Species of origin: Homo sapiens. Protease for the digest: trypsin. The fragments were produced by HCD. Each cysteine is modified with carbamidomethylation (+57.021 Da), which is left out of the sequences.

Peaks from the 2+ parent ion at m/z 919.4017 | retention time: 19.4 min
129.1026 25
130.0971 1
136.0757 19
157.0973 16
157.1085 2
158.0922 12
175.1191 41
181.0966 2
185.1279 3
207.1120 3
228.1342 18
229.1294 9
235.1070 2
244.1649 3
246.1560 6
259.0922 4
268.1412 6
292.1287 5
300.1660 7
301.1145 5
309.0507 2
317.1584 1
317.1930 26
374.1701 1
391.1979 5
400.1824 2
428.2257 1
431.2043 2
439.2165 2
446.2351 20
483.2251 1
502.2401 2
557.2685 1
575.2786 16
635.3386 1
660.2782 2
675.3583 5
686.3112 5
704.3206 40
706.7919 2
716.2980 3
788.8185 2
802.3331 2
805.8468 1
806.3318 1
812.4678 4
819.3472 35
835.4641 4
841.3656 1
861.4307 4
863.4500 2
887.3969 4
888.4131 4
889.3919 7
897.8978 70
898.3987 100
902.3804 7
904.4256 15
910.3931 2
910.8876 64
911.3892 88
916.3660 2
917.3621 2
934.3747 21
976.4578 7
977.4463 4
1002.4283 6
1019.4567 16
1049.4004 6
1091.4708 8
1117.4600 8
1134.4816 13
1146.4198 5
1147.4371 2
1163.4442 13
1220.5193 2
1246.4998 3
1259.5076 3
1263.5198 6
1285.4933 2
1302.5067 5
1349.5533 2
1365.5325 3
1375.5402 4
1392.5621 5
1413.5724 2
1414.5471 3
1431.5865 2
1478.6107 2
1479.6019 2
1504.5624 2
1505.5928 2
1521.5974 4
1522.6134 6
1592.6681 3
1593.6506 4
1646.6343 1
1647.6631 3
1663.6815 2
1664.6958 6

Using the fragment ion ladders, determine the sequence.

The precursor has m/z 919.4017 and charge 2+, which gives a neutral mass of 1836.789 Da.

The y series is read from the C-terminus and starts from water plus a proton (19.018):
y1 175.1191: +156.1013 = R
y2 246.1560: +71.0369 = A
y3 317.1930: +71.0370 = A
y4 446.2351: +129.0421 = E
y5 575.2786: +129.0435 = E
y6 704.3206: +129.0420 = E
y7 819.3472: +115.0266 = D
y8 934.3747: +115.0275 = D
y9 1049.4004: +115.0257 = D
y10 1163.4442: +114.0438 = N
Last y -> MH+ (whole peptide): 674.35 = residues left unassigned

b ladder, starting at 1.007 for a proton, read from the N-terminus:
b? 157.0973: +156.0900 = a gap that could be R, or G + V
b? 228.1342: +71.0369 = A
b? 391.1979: +163.0637 = Y
b? 675.3583: +284.1604 = a gap that could be Q + R
b? 904.4256: +229.0673 = a gap that could be D + N
b? 1019.4567: +115.0311 = D
b? 1134.4816: +115.0249 = D
b? 1263.5198: +129.0382 = E
b? 1392.5621: +129.0423 = E
b? 1521.5974: +129.0353 = E
b? 1663.6815: +142.0841 = possibly A + A
Interval from the last b ion to the full peptide (MH+ less H2O): 156.10 = R

So far the sequence reads [156.0900 Da]AY[284.1604 Da]NDDDEEEAAR, with masses in place of the unread parts.

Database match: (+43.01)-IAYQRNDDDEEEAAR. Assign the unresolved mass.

(+43.01)-I weighs 156.090, for the gap of 156.0900.
QR weighs 284.160, for the gap of 284.1604.
Whole peptide: calculated 1836.787 Da, measured 1836.789.

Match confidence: high
Peak annotations:
911.3892 p-NH3 2+ 13C
910.8876 p-NH3 2+
175.1191 y1
704.3206 y6
819.3472 y7
317.1930 y3
129.1026 a1
934.3747 y8
446.2351 y4
136.0757 imm Y
228.1342 b2
1019.4567 b8
575.2786 y5
157.0973 b1
904.4256 b7
1134.4816 b9
1163.4442 y10
158.0922 y1-NH3
229.1294 y2-NH3
1117.4600 b9-NH3
300.1660 y3-NH3
1002.4283 b8-NH3
1263.5198 b10
246.1560 y2
1522.6134 b12 13C
1049.4004 y9
1392.5621 b11
292.1287 internal YQ
391.1979 b3
1146.4198 y10-NH3
686.3112 y6-H2O
675.3583 b5
1521.5974 b12
259.0922 internal EE
1375.5402 b11-NH3
1593.6506 y13-NH3
887.3969 b7-NH3
207.1120 internal AY-CO
1246.4998 b10-NH3
917.3621 y8-H2O 13C
157.1085 y1-H2O
910.3931 p-H2O 2+
1663.6815 b14
660.2782 y11 2+
235.1070 internal AY
916.3660 y8-H2O
428.2257 y4-H2O
557.2685 y5-H2O